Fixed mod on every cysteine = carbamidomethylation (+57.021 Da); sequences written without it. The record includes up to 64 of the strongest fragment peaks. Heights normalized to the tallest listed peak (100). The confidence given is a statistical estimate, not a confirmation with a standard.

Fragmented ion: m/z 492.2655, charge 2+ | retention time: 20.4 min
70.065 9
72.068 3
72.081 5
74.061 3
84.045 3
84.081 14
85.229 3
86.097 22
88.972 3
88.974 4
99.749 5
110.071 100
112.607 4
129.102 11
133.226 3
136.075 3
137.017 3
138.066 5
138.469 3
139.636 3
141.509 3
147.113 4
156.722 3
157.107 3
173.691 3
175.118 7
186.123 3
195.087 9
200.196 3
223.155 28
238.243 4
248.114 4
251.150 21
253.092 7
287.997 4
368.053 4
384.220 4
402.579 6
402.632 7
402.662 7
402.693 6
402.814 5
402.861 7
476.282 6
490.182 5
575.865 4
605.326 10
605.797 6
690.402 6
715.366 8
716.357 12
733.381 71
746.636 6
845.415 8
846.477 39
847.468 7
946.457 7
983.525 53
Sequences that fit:
- HLQESTIR	99%
Modifications: none
Chemical formula: C41H70N14O14
Calculated mass: 982.5196 Da
Error: -3.2 ppm
Share of listed intensity explained: 64%
Backbone bonds with an ion: 5 of 7
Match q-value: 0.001
From protein: Cullin-5 (A0A5K4F1S4)
Protein positions: 126-133
Protein's organism: Schistosoma mansoni
Stretches of unproven order: S5-I7
Assigned peaks: y_1+ +R at 175.12; y_4+ +STI at 476.28; y_5+ +E at 605.33; y_6+ +Q at 733.38; y_7+ +L at 846.48; b_2+ +HL at 251.15; y_1-H2O+ at 157.11; y_6-H2O+ at 715.37; y_6-NH3+ at 716.36; a_2+ at 223.16; p+ at 983.53; immonium T at 74.06; immonium E-H2O at 84.05; immonium L/I at 86.10; immonium H at 110.07

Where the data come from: organism=Schistosoma mansoni. Recorded for this sample: material: esophageal fragment of adult worm; time: adult, 45 days after mouse infection. Protease for the digest: trypsin. Data acquired on Q Exactive HF.